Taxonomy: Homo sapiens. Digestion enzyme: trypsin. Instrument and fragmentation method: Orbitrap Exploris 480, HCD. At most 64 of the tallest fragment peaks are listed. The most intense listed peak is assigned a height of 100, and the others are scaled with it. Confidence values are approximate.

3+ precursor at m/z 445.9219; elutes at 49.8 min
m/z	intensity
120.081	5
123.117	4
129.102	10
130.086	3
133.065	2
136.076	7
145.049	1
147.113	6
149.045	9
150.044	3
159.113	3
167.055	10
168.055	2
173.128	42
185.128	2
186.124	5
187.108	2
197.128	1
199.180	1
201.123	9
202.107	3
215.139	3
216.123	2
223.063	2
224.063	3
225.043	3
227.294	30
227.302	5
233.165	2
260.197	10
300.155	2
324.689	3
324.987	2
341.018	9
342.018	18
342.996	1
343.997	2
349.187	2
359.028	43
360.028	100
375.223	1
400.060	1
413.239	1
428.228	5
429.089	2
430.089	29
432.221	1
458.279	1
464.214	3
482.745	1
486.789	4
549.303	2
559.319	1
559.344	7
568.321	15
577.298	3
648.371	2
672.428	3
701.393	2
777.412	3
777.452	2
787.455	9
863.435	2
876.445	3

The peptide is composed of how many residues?
A total of 12 residues.

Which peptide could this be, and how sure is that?
SLYGKDLIADLK (99%)

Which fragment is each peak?
m/z 173.128: a2
m/z 568.321: y10++
m/z 260.197: y2
m/z 129.102: y1-H2O
m/z 201.123: b2
m/z 787.455: y7
m/z 136.076: Imm-Y
m/z 559.344: y5
m/z 147.113: y1
m/z 486.789: y9++
m/z 464.214: internal-YGKD
m/z 130.086: y1-NH3
m/z 777.412: b7
m/z 672.428: y6
m/z 549.303: b5
m/z 349.187: internal-YGK
m/z 300.155: internal-IAD
m/z 413.239: internal-DLIA
m/z 375.223: y3
m/z 458.279: y8++
m/z 559.319: y10-H2O++